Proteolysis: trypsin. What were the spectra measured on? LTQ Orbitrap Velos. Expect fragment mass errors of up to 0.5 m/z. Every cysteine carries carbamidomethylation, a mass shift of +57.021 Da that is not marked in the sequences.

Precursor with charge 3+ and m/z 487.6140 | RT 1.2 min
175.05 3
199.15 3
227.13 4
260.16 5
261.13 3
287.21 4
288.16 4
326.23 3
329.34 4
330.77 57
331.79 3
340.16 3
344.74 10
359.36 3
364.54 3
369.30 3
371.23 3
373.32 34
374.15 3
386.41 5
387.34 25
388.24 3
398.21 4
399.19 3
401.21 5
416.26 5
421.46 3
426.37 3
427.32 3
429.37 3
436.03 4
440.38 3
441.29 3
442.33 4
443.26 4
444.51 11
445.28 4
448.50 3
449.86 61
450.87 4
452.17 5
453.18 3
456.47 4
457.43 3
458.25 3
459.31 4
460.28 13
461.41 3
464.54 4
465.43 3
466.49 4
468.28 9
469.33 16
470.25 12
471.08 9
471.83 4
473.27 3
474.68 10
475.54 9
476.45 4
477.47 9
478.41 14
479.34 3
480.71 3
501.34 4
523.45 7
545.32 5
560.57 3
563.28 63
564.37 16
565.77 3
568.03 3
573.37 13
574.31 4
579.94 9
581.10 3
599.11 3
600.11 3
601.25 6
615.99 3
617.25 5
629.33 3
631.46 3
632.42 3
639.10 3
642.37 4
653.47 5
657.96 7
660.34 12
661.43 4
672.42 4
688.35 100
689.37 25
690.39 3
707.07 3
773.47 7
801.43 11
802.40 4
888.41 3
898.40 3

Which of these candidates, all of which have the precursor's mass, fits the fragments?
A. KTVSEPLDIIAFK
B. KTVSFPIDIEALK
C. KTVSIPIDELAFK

The answer is B, KTVSFPIDIEALK. For the b and y ions, the match counts are 9 for A, 25 for B and 8 for C.

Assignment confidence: very strong
Ion assignments: 260.16 -> y2 | 330.77 -> b6++ | 344.74 -> y6++ | 387.34 -> b7++ | 398.21 -> b4-H2O | 416.26 -> b4 | 449.86 -> y8++ | 460.28 -> y4 | 461.41 -> y4 iso1 | 545.32 -> b5-H2O | 563.28 -> b5 | 564.37 -> b5 iso1 | 573.37 -> y5 | 574.31 -> y5 iso1 | 660.34 -> b6 | 661.43 -> b6 iso1 | 688.35 -> y6 | 689.37 -> y6 iso1 | 773.47 -> b7 | 801.43 -> y7 | 802.40 -> y7 iso1 | 888.41 -> b8 | 898.40 -> y8